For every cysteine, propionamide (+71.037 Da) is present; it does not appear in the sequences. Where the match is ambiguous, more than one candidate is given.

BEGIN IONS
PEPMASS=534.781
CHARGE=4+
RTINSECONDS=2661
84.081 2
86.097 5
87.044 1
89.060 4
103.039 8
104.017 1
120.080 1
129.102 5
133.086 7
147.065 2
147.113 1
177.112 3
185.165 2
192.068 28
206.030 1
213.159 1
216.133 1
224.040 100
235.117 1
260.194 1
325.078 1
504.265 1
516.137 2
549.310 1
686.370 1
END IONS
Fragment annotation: imm. L/I (86.097) | y1-H2O+ (129.102) | a2+ (185.165) | imm. K-NH3 (84.081) | y6-H2O+ (686.370) | imm. F (120.080) | y2+ (260.194) | y4+ (504.265) | y1+ (147.113) | b2+ (213.159)
Assignment: IVSKIDDDKDGFVTVDELK (prob. 60%)
Observed mass: 2135.095 Da

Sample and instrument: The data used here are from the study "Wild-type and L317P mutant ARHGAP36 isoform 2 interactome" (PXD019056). The origin of the sample is Mus musculus. Recorded for this sample: strain: NIH-3T3; material: fibroblast cells; treatment: retroviral transduction of ARHGAP36-LAP; time: 24 hours after transduction; medium: DMEM with 10% calf serum; extract: LAP tandem affinity purification (anti-GFP and S-protein beads), on-bead digest. Proteolysis: trypsin.